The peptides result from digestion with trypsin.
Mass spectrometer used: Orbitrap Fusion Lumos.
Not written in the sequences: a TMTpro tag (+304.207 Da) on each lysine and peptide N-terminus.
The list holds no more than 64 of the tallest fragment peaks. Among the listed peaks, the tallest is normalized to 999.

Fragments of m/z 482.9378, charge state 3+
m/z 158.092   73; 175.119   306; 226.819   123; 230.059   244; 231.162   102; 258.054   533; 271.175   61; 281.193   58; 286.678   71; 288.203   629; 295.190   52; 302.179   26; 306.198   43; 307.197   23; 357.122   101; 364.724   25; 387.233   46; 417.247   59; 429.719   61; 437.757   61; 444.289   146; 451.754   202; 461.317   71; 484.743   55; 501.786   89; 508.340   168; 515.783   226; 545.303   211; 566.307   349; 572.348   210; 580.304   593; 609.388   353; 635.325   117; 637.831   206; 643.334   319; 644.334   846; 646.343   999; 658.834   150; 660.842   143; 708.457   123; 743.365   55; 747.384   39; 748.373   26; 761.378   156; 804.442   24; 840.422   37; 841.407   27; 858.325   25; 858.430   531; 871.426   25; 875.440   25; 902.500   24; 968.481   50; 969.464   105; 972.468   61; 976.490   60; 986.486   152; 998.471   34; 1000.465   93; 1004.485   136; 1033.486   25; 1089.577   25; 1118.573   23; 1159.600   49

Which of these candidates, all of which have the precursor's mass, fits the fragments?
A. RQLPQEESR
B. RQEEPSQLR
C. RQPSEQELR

C: RQPSEQELR. Matched ions (b and y): 7 for A, 10 for B and 17 for C.

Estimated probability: 0.99
Peak assignments: 175.12 = y1+, 288.20 = y2+, 417.25 = y3+, 545.30 = y4+, 761.38 = y6+, 858.43 = y7+, 429.72 = y7++, 986.49 = y8+, 461.32 = b1+, 231.16 = b1++, 295.19 = b2++, 387.23 = b4++, 902.50 = b5+, 451.75 = b5++, 515.78 = b6++, 1159.60 = b7+, 580.30 = b7++, 158.09 = y1-NH3+, 271.18 = y2-NH3+, 743.37 = y6-H2O+, 840.42 = y7-H2O+, 841.41 = y7-NH3+, 968.48 = y8-H2O+, 969.46 = y8-NH3+, 484.74 = y8-H2O++, 572.35 = b2-NH3+, 286.68 = b2-NH3++